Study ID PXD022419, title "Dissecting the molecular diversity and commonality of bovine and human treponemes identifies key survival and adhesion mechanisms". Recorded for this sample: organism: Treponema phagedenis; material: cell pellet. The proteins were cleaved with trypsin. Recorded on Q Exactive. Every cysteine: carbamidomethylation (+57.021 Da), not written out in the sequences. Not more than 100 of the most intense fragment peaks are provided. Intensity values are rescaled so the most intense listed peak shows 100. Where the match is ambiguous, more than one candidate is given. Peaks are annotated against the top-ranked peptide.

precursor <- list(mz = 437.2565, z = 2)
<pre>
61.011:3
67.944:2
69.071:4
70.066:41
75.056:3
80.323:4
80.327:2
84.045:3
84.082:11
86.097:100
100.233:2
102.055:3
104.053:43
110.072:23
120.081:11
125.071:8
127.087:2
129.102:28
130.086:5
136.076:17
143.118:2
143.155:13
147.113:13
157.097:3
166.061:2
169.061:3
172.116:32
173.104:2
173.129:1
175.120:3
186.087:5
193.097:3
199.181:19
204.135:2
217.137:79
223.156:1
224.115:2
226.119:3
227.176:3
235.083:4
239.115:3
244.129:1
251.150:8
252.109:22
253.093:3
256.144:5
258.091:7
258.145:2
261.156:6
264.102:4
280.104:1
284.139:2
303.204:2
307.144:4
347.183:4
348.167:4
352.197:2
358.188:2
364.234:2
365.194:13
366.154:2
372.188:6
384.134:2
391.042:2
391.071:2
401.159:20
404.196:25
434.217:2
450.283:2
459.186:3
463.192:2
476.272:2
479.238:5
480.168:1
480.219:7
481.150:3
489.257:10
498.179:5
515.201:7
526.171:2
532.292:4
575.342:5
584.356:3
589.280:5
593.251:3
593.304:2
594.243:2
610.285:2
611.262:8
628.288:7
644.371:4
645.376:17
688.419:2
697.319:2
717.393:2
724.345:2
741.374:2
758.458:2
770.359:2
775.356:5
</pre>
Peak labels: 147.113: y1 +K, 476.272: y4 +SLE, 575.342: y5 +V, 688.419: y6 +I, 186.087: b2 +GQ, 129.102: y1-H2O, 130.086: y1-NH3, 258.145: y2-H2O, 169.061: b2-NH3, 84.045: immonium E-H2O, 84.082: immonium K-NH3, 86.097: immonium L/I, 102.055: immonium E
Proposed peptides:
* GQIVSLEK [0.85]
* NAIVTVEK [0.10]
The fragments do not clearly separate these candidates.
Molecular formula: C38H68N10O13
Theoretical neutral mass: 872.4967 Da
Mass error: +2.0 ppm
Intensity explained: 23%
Cleavages seen: 4 of 7
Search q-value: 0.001
Measured neutral mass: 872.498 Da
Stretches of unproven order: G1-Q2, S5-E7